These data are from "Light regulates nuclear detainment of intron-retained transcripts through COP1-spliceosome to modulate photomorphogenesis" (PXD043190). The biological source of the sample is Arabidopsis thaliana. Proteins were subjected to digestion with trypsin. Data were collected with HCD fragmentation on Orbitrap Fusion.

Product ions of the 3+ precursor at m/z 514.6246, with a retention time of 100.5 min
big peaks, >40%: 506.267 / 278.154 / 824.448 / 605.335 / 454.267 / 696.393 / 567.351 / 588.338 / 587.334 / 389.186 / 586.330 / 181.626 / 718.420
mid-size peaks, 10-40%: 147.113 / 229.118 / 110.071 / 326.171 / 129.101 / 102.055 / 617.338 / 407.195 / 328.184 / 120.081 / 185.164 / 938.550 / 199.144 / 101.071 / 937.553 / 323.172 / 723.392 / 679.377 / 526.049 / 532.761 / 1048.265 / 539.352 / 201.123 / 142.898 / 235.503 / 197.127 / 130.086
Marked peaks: y4 at 506.267, y2 at 278.154, b7 at 824.448, y5 at 605.335, b4 at 454.267, b6 at 696.393, b5 at 567.351, y5-H2O at 587.334, y3-H2O at 389.186, y6 at 718.420, y1 at 147.113, DI internal at 229.118, PDI internal at 326.171, y1-H2O at 129.101, imm E at 102.055, y3 at 407.195, VVE internal at 328.184, b8 M+1 at 938.550, VV internal at 199.144, imm Q at 101.071, b8 at 937.553, b3-H2O at 323.172, b6-NH3 at 679.377, a5 at 539.352, DI-CO internal at 201.123, y1-NH3 at 130.086
Candidate: KPDILEQLVVEMK
Confidence: 99%
Other contenders: none close
Elemental formula: C69H120N16O21S | Monoisotopic mass: 1540.8535 Da | Mass error: -1.0 ppm | Cleavages seen: 9 of 12 | Precursor neutral mass: 1540.852 Da | Residues the ladder does not order: K1-I4